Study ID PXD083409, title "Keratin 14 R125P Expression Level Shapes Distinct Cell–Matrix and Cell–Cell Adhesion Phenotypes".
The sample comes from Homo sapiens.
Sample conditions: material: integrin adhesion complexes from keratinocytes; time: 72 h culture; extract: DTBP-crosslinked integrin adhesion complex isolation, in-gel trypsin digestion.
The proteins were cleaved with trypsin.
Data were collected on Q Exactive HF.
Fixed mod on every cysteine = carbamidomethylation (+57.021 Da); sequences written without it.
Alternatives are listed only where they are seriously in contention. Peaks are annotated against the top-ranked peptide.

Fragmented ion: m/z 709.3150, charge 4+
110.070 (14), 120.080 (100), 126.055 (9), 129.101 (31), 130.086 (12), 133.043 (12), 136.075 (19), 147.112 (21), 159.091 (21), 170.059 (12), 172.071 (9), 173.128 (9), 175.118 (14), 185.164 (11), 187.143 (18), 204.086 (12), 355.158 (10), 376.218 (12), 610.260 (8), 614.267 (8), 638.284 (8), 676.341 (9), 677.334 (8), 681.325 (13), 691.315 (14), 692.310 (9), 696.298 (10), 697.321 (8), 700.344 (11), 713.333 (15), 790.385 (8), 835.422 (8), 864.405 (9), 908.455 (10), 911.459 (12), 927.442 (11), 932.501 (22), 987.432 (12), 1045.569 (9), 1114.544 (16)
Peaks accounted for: y1 +K = 147.112; y3 +TQ = 376.218; y5 +HY = 676.341; y6 +N = 790.385; y7 +H = 927.442; y16(2+) = 987.432; y1-H2O = 129.101; y1-NH3 = 130.086; b6-H2O = 696.298; GN internal = 172.071; H immonium = 110.070; F immonium = 120.080; C(cam) immonium = 133.043; Y immonium = 136.075; W immonium = 159.091
Leading candidate: WQEGNVFSCSVM(+15.99)H(+15.99)EALHNHYTQK
Chance of being right: 0.35